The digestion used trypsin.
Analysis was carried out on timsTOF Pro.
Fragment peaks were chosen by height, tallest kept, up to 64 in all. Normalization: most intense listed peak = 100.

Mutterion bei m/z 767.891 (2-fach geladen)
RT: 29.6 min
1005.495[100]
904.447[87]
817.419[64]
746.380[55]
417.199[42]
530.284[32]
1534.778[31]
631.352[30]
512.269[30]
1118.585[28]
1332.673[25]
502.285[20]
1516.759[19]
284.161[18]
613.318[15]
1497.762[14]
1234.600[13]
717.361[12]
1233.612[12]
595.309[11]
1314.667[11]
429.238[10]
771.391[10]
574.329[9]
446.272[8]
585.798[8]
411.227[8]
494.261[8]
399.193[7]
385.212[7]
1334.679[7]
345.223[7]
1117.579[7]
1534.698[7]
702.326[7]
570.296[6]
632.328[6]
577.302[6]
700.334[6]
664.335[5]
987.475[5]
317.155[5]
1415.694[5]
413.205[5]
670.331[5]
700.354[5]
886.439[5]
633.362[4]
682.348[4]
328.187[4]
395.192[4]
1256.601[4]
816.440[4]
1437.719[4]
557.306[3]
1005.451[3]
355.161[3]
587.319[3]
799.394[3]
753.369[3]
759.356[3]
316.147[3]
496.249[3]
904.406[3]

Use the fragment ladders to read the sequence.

The uncharged mass of the precursor at m/z 767.891 (2+) is 1533.767 Da.

y series read C-terminus first; origin at water plus a proton (19.018):
y? 345.223: +326.205 = an unread stretch
y? 446.272: +101.049 = T
y? 574.329: +128.057 = Q
y? 631.352: +57.023 = G
y? 746.380: +115.028 = D
y? 817.419: +71.039 = A
y? 904.447: +87.028 = S
y? 1005.495: +101.048 = T
y? 1118.585: +113.090 = L/I
y? 1233.612: +115.027 = D
y? 1332.673: +99.061 = V
Intact peptide (MH+) less the final y ion: 202.10 = a mass that would fit T + T

b ladder (N-terminus first), start = proton (1.007):
b? 417.199: +416.192 = an unread stretch
b? 530.284: +113.085 = L/I

That gives [202.10 Da]VDLTSADGQT[326.205 Da]; these steps do not settle the rest. Any L could be I.

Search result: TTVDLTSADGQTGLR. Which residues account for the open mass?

TT accounts for the 202.10 gap (calc. 202.095).
GLR accounts for the 326.205 gap (calc. 326.207).
Its calculated mass is 1533.763 Da, and the precursor gives 1533.767.

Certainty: confident
Identified fragments:
m/z 345.223: y3
m/z 446.272: y4
m/z 574.329: y5
m/z 631.352: y6
m/z 746.380: y7
m/z 817.419: y8
m/z 904.447: y9
m/z 1005.495: y10
m/z 1118.585: y11
m/z 1233.612: y12
m/z 1332.673: y13
m/z 717.361: y14 2+
m/z 417.199: b4
m/z 530.284: b5
m/z 429.238: y4-NH3
m/z 557.306: y5-NH3
m/z 799.394: y8-H2O
m/z 886.439: y9-H2O
m/z 987.475: y10-H2O
m/z 1314.667: y13-H2O
m/z 1415.694: y14-H2O
m/z 284.161: b3-H2O
m/z 399.193: b4-H2O
m/z 512.269: b5-H2O
m/z 613.318: b6-H2O
m/z 700.354: b7-H2O
m/z 771.391: b8-H2O
m/z 502.285: a5
m/z 1534.778: precursor
m/z 328.187: int. VDL